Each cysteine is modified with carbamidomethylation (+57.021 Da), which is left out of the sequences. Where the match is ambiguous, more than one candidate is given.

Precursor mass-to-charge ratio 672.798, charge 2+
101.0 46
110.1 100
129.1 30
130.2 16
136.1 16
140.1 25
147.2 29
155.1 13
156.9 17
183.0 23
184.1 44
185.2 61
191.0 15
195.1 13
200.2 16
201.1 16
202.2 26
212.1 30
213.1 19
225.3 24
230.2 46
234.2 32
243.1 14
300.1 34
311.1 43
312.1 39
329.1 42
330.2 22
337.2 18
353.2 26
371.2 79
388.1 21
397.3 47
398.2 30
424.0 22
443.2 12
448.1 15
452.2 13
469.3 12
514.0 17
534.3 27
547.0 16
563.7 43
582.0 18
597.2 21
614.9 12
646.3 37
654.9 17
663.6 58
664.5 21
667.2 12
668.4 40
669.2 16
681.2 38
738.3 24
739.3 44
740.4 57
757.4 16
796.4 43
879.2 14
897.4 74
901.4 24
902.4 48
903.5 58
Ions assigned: y1 = 147.2 | y2 = 234.2 | y3 = 371.2 | y4 = 534.3 | y5 = 681.2 | y6 = 796.4 | y7 = 897.4 | b2 = 230.2 | b4 = 448.1 | y1-H2O = 129.1 | y3-H2O = 353.2 | b2-H2O = 212.1 | b6-H2O = 646.3 | a1 = 101.0 | a2 = 202.2 | precursor-H2O(2+) = 663.6 | immonium H = 110.1 | immonium Y = 136.1
Assignment: QTSMTDFYHSK 0.99
Mods: none | Monoisotopic mass: 1343.5816 Da | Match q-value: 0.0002

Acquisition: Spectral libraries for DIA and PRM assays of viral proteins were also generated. Enzymatic digestion was performed using trypsin. Instrument of acquisition: Orbitrap Fusion Lumos. Fragment tolerance: 0.5 m/z.